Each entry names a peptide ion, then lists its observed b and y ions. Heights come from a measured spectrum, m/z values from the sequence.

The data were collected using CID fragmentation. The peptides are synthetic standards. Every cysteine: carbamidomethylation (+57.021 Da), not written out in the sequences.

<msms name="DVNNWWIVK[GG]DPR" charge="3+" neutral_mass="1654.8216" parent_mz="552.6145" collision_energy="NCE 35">
<moz>721.370 272.172 421.248 692.836 364.706 629.337 664.349 315.172 215.103 607.327 815.347 387.199 728.405 928.431 1027.568 443.188 635.322 175.119 329.146 841.489 741.362 770.905</moz>
<RelativeIntensity>999 749 330 290 280 190 170 160 130 120 110 90 90 80 60 40 40 30 30 30 20 20</RelativeIntensity>
<label>"y10++" "y2" "y6++" "b10++" "y5++" "y4" "y9++" "y4++" "b2" "y8++" "b6" "y3" "y5" "b7" "y7" "b4" "b9++" "y1" "b3" "y6" "b11++" "y11++"</label>
</msms>

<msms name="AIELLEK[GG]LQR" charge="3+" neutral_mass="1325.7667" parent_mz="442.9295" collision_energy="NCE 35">
<moz>571.830 507.309 185.128 394.225 329.703 416.262 450.767 303.178 628.372 314.171 427.255 175.119 540.339 658.399 669.382 512.805 787.442</moz>
<RelativeIntensity>999 160 130 70 60 60 50 40 40 30 30 20 20 20 20 10 10</RelativeIntensity>
<label>"y8++" "y7++" "b2" "y5++" "y4++" "y3" "y6++" "y2" "y9++" "b3" "b4" "y1" "b5" "y4" "b6" "b8++" "y5"</label>
</msms>

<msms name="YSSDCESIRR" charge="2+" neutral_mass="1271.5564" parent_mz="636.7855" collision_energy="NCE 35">
<moz>410.708 1098.452 531.336 468.222 555.254 613.192 511.738 453.162 251.103 820.409 660.379 742.235</moz>
<RelativeIntensity>999 130 80 50 50 50 40 30 20 20 10 10</RelativeIntensity>
<label>"y6++" "b9" "y4" "y7++" "y9++" "b5" "y8++" "b4" "b2" "y6" "y5" "b6"</label>
</msms>

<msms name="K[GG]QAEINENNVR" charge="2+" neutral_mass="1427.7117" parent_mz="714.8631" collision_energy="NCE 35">
<moz>1058.522 745.359 684.367 858.443 987.485 502.273 371.204 442.241 571.283 631.316 798.410 388.230 927.453 1186.581 1041.496 1155.539 578.273 1254.607 593.794 274.187 373.183 529.765 627.807</moz>
<RelativeIntensity>999 549 430 430 420 200 190 190 190 160 100 80 80 80 70 70 60 60 50 40 30 20 20</RelativeIntensity>
<label>"y9" "y6" "b5" "y7" "y8" "y4" "b2" "b3" "b4" "y5" "b6" "y3" "b7" "y10" "b8" "b9" "b9++" "b10" "y10++" "y2" "y6++" "y9++" "b10++"</label>
</msms>

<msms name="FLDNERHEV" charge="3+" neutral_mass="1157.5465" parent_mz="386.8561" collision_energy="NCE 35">
<moz>449.704 506.246 261.160 456.720 521.241 392.191 376.187 270.648</moz>
<RelativeIntensity>999 539 110 60 50 40 20 10</RelativeIntensity>
<label>"y7++" "y8++" "b2" "b7++" "b8++" "y6++" "b3" "y4++"</label>
</msms>

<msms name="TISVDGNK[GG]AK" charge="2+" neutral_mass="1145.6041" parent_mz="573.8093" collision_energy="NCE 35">
<moz>746.379 932.480 466.743 516.266 215.139 845.448 302.171 631.352 373.693 1000.506 460.288 401.239 523.285 423.227 687.331 929.469 218.150 316.180 465.238</moz>
<RelativeIntensity>999 969 939 320 250 230 120 110 80 70 60 50 50 40 30 30 20 20 20</RelativeIntensity>
<label>"y6" "y8" "y8++" "b5" "b2" "y7" "b3" "y5" "y6++" "b9" "y3" "b4" "y9++" "y7++" "b7" "b8" "y2" "y5++" "b8++"</label>
</msms>